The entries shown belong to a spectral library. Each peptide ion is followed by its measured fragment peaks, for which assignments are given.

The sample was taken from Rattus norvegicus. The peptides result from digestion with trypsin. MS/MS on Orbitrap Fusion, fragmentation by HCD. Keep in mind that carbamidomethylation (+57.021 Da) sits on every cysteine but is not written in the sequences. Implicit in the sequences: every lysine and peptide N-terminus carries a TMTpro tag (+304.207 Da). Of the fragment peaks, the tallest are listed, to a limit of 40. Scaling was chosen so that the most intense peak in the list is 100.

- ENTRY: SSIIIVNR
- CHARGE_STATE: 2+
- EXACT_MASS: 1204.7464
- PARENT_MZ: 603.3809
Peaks
[1050.6344, 100]
[705.4464, 97] b4
[1049.6293, 91]
[1045.6171, 81]
[592.3623, 72] b3
[175.1189, 70] y1
[1044.6176, 48]
[1048.6271, 34]
[818.5304, 31] b5
[272.1352, 29] y2-NH3
[479.2783, 23] b2
[1033.6100, 21]
[158.0924, 21] y1-NH3
[230.1701, 19]
[1032.6036, 15]
[289.1616, 15] y2
[392.2461, 15] b1
[388.2302, 14] y3
[1027.5927, 14]
[305.2142, 13] intact tag
[976.5906, 12]
[1031.6024, 11]
[501.3136, 11] y4
[574.3516, 11] b3-H2O
[314.2068, 10] int SII
[371.2036, 9] y3-NH3
[814.5148, 9] y7
[564.3679, 9] a3
[157.0721, 9]
[451.3196, 8]
[727.4819, 8] y6
[255.1089, 8]
[614.3979, 8] y5
[461.2679, 8] b2-H2O
[227.1753, 7] int II
[354.1773, 7]
[1030.6039, 6]
[238.0824, 6]
[973.5811, 6]
[901.5467, 6]
$$$$
Confidence: confident

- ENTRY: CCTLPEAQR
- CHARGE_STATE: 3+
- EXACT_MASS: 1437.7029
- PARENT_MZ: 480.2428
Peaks
[600.3109, 100] y5
[465.2462, 66] b1
[226.6299, 51]
[227.1031, 38] int PE
[322.2414, 28]
[503.2580, 26] y4
[153.0661, 25]
[534.2676, 25]
[374.2152, 25] y3
[175.1193, 23] y1
[222.1328, 22]
[199.1081, 22] int PE-CO
[625.2759, 13] b2
[708.3132, 13] b3-H2O
[318.1613, 11]
[125.0713, 11]
[219.1293, 11]
[437.2517, 9] a1
[226.6236, 9]
[309.1554, 9]
[226.6513, 9]
[726.3223, 8] b3
[698.3297, 8] a3
[269.1246, 7]
[300.6595, 7] y5 2+
[123.0109, 7]
[374.2367, 7]
[298.1402, 7] int PEA
[443.2580, 7]
[524.9497, 6]
[583.2836, 6] y5-NH3
[536.2725, 6]
[230.1709, 6]
[495.6371, 6]
[249.4424, 6]
[503.9676, 6]
[199.8944, 6]
[171.0766, 5]
[191.1130, 5]
[215.0250, 5]
$$$$
Confidence: confident

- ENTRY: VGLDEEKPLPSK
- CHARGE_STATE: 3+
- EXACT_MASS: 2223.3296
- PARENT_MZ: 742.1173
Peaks
[635.4047, 100] y3
[451.3196, 69] y1
[305.2142, 63] intact tag
[230.1702, 57]
[689.4149, 40] b4
[845.5408, 34] y5
[404.2826, 32] b1
[388.2877, 29]
[376.2877, 24] a1
[323.2248, 23]
[538.3516, 18] y2
[690.4043, 17] b7 2+
[461.3040, 17] b2
[120.0810, 16]
[1222.6786, 14]
[947.4998, 14] b6
[175.1190, 14]
[1034.6117, 13]
[676.4064, 10]
[418.2982, 10]
[136.0758, 10]
[1908.0729, 10]
[1910.0841, 10]
[1912.0769, 9]
[376.2515, 9]
[175.1564, 9]
[233.1805, 9]
[490.8189, 8]
[818.4557, 8] b5
[348.2566, 8]
[748.4875, 8] y4
[479.2800, 7]
[248.1936, 7]
[964.5255, 7]
[1221.6731, 7]
[1034.1091, 7]
[781.4738, 7]
[574.3885, 6] b3
[478.2821, 6]
[562.3517, 6] int EK
$$$$
Confidence: confident

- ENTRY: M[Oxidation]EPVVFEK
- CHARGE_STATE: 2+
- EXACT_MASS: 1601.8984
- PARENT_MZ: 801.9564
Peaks
[451.3197, 100] y1
[517.2941, 77] b2-CH4SO
[727.4304, 58] y3
[388.2513, 49]
[305.2142, 45] intact tag
[713.4150, 44] b4-CH4SO
[230.1703, 44]
[812.4838, 39] b5-CH4SO
[1022.6201, 34] y6
[580.3623, 31] y2
[826.5000, 27] y4
[452.2499, 22] b1
[685.4199, 22]
[285.6695, 21]
[442.2732, 20]
[1378.7710, 20]
[581.2925, 20] b2
[489.2993, 19]
[1383.7872, 19]
[233.1802, 18]
[388.2877, 18]
[769.9585, 16] precursor-CH4SO 2+
[136.0757, 15]
[360.2561, 15]
[548.3725, 14]
[175.1189, 12]
[570.3325, 11]
[959.5495, 11] b6-CH4SO
[323.2249, 11]
[553.2975, 11] a2
[301.5565, 11]
[1088.5940, 10] b7-CH4SO
[232.1771, 9]
[420.2414, 9]
[276.2160, 9]
[1381.7759, 9]
[777.4125, 9] b4
[120.0811, 9] Imm-F
[296.1969, 9] int PVV
[1377.7667, 9]
$$$$
Confidence: confident

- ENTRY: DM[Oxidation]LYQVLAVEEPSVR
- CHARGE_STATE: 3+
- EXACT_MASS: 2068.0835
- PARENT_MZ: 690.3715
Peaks
[136.0760, 100] Imm-Y
[680.3628, 70] b3
[567.2784, 49] b2
[458.2732, 48] y4
[420.2424, 24] b1
[175.1194, 22] y1
[886.4649, 22] y8
[815.4280, 21] y7
[843.4257, 21] b4
[441.2468, 19] y4-NH3
[418.2994, 18]
[971.4854, 16] b5
[999.5490, 15] y9
[716.3591, 15] y6
[652.3676, 14] a3
[587.3165, 14] y5
[292.1297, 13] int YQ
[616.3645, 12] b3-CH4SO
[451.3209, 12]
[284.1427, 10]
[305.2151, 10] intact tag
[120.0813, 10]
[503.2797, 9] b2-CH4SO
[284.1611, 8] int PSV
[779.4280, 8] b4-CH4SO
[760.4538, 8]
[230.1708, 7]
[907.4867, 7] b5-CH4SO
[321.2100, 7]
[422.2165, 6]
[517.3685, 6]
[181.0976, 6]
[185.0925, 6] int PS
[588.3693, 6]
[1098.6182, 5] y10
[143.1183, 5]
[185.1290, 5] int LA
[266.1505, 5] int PSV-H2O
[183.1133, 5]
[323.2257, 5]
$$$$
Confidence: confident